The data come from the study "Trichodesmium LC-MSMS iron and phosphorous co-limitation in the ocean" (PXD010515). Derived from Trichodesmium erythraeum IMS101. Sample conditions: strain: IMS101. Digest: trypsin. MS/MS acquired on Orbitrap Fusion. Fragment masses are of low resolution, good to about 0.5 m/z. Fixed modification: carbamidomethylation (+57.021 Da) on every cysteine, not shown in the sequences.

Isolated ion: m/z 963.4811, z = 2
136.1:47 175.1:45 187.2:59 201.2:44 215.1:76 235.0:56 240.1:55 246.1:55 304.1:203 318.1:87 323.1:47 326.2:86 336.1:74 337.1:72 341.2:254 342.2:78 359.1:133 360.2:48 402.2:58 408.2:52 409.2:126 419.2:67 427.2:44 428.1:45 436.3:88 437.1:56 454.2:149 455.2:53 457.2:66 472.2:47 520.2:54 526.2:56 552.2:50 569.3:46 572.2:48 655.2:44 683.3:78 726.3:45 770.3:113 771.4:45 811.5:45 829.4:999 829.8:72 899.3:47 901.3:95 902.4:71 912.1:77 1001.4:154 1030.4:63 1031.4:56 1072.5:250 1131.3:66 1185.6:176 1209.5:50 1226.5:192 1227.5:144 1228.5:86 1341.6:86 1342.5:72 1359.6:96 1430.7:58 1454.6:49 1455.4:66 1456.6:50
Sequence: GTVTIIDPVEMSYTNSAK
How sure: almost certain, 99%
Competing matches: n/a
Mods: none | Mass error: +1.3 ppm | Intensity explained: 33% | From protein: Cyanophycinase (Tery_1964, Q113V8) | Protein's organism: Trichodesmium erythraeum | Residues the ladder does not order: G1-T4, P8-V9, N15-K18
Fragment assignments:
mz,ion
136.1,Imm-Y
201.2,y(2)-17
240.1,b(3)-18
341.2,b(4)-18
359.1,b(4)
360.2,b(4) iso1
402.2,y(4)-17
419.2,y(4)
454.2,b(5)-18
472.2,b(5)
520.2,y(5)
683.3,y(6)
770.3,y(7)
771.4,y(7) iso1
901.3,y(8)
902.4,y(8) iso1
1030.4,y(9)
1209.5,y(11)-17
1226.5,y(11)
1227.5,y(11) iso1
1341.6,y(12)
1342.5,y(12) iso1
1454.6,y(13)